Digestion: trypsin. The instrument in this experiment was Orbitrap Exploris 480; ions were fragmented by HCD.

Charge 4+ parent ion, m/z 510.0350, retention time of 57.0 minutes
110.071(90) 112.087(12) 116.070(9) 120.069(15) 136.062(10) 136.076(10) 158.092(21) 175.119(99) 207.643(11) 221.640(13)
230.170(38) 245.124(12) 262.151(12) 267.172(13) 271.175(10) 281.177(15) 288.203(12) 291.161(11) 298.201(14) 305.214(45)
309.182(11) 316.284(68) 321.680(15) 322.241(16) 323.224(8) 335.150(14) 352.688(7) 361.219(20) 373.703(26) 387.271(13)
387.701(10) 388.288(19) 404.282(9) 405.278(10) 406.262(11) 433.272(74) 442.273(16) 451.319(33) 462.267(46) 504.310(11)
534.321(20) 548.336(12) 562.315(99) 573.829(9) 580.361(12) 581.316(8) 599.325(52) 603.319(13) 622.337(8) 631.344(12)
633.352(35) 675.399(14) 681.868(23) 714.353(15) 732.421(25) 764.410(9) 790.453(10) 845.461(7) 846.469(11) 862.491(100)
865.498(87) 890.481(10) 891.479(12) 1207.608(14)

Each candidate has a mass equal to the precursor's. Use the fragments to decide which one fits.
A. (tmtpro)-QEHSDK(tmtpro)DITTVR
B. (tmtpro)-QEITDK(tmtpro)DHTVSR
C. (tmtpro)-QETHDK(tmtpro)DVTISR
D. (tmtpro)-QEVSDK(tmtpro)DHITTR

Answer B: (tmtpro)-QEITDK(tmtpro)DHTVSR. Count of matched b and y ions: 3 for A, 13 for B, 4 for C and 3 for D.

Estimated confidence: secure, 99%
Fragment annotation: 175.119 -> y1; 262.151 -> y2; 361.219 -> y3; 462.267 -> y4; 599.325 -> y5; 714.353 -> y6; 573.829 -> y7++; 631.344 -> y8++; 681.868 -> y9++; 433.272 -> b1; 562.315 -> b2; 675.399 -> b3; 891.479 -> b5; 158.092 -> y1-NH3; 245.124 -> y2-NH3; 581.316 -> y5-H2O; 291.161 -> y5-H2O++; 622.337 -> y8-H2O++; 405.278 -> a1; 534.321 -> a2; 548.336 -> int DK(tmtpro); 764.410 -> int TDK(tmtpro)D; 110.071 -> Imm-H; 112.087 -> Imm-R-NH3; 305.214 -> tag ion